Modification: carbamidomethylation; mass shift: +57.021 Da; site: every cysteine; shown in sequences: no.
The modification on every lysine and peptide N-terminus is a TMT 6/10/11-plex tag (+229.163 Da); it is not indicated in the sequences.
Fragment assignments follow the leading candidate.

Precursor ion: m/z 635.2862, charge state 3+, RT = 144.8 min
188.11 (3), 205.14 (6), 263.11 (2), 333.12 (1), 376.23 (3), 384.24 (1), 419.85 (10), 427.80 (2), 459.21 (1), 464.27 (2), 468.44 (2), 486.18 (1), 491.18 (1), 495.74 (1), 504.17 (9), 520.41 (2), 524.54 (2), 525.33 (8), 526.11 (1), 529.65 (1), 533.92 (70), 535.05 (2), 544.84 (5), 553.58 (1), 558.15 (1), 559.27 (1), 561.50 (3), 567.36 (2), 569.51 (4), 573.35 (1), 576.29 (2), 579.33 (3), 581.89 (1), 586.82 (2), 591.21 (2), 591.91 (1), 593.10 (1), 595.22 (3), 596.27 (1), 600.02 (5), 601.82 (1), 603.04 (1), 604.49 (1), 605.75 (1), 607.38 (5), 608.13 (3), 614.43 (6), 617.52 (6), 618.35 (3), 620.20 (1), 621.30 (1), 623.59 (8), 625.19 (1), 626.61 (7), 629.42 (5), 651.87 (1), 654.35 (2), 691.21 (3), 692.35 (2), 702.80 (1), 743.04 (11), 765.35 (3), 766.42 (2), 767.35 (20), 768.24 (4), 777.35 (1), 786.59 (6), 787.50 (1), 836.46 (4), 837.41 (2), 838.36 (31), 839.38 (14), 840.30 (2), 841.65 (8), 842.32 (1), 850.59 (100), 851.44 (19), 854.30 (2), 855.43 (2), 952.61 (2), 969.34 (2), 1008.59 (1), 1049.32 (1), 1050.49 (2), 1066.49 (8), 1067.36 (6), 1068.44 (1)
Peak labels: b13++ at 850.59 | y8++ at 533.92 | b6+ at 838.36 | b5+ at 767.35 | b6+ isotope at 839.38 | b11++ at 743.04 | b6++ at 419.85 | y8+ at 1066.49 | b12++ at 786.59 | y1+ at 205.14 | y8+ isotope at 1067.36 | b9++ at 607.38 | b5+ isotope at 768.24 | y5+ at 691.21 | b3+ at 595.22 | a3+ at 567.36 | b8+ at 1050.49 | b3+ isotope at 596.27
Top candidate: YAMGDAPDYDRSQW
Probability correct: 99%
Modified residues: only the fixed ones
Chemical formula: C81[13C]4H119N20[15N]O27S
Precursor mass error: -2.2 ppm
Intensity explained: 62%
Backbone bonds with an ion: 8 of 13
Termini: one end was not made by the enzyme

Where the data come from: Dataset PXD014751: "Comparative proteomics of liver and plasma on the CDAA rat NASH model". Derived from Rattus norvegicus. Experimental condition: strain: Han Wistar (RjHan:WI); time: 12 weeks on diet; diet: CDAA and CSAA animals mixed in one TMT plex. Protein cleavage by trypsin. Fragmentation by CID; spectra measured on Orbitrap Fusion Lumos. Low-resolution MS/MS; allow 0.5 m/z on fragment masses.